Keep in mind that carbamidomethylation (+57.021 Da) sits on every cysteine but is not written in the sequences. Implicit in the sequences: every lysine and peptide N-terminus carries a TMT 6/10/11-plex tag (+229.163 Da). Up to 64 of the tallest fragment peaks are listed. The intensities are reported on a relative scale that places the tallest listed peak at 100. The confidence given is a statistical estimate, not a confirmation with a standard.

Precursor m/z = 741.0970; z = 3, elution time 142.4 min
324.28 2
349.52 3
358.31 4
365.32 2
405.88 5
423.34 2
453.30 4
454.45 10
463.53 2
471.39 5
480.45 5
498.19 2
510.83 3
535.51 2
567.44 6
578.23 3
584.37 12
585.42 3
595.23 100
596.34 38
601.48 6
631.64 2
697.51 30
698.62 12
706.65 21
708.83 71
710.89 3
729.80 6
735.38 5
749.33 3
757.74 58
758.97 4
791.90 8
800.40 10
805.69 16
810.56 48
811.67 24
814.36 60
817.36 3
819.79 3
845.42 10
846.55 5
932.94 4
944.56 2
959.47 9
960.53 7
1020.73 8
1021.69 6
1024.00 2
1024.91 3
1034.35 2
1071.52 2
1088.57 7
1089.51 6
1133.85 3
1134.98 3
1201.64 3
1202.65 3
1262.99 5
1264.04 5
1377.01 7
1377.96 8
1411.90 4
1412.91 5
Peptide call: QLILLPLLENHIPYCR
Probability: 99%
PTMs: only the fixed ones
Calculated monoisotopic mass: 2220.2656 Da
Mass error: +1.6 ppm
Matched intensity: 71%
Bond coverage: 12 of 15
Protein match: threonine--tRNA ligase (PAPYR_30, A0ABQ8UUP6)
Taxon: Paratrimastix pyriformis
Neutral mass: 2220.269 Da
Order taken from the database: P6-L7, Y14-R16
Peak assignments: 358.31 -> b1; 423.34 -> y6++; 453.30 -> b2-H2O; 454.45 -> b6++ or b2-NH3; 471.39 -> b2; 498.19 -> y3; 578.23 -> y4-NH3; 584.37 -> b3; 585.42 -> b3 isotope; 595.23 -> y4; 596.34 -> y4 isotope; 601.48 -> y9++; 697.51 -> b4; 698.62 -> b4 isotope; 706.65 -> y11++; 757.74 -> b11++; 810.56 -> b5; 811.67 -> b5 isotope; 814.36 -> b12++; 845.42 -> y6; 846.55 -> y6 isotope; 959.47 -> y7; 960.53 -> y7 isotope; 1020.73 -> b7; 1021.69 -> b7 isotope; 1088.57 -> y8; 1089.51 -> y8 isotope; 1133.85 -> b8; 1201.64 -> y9; 1262.99 -> b9; 1377.01 -> b10

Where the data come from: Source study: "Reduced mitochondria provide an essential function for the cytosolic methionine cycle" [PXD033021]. Species sampled: Paratrimastix pyriformis. Sample conditions: material: cells; tmt channels: differential centrifugation subcellular fractions (LOPIT). Digestion protease: trypsin. Spectra were recorded on Orbitrap Fusion using CID fragmentation. Fragment m/z values are accurate only to about 0.5.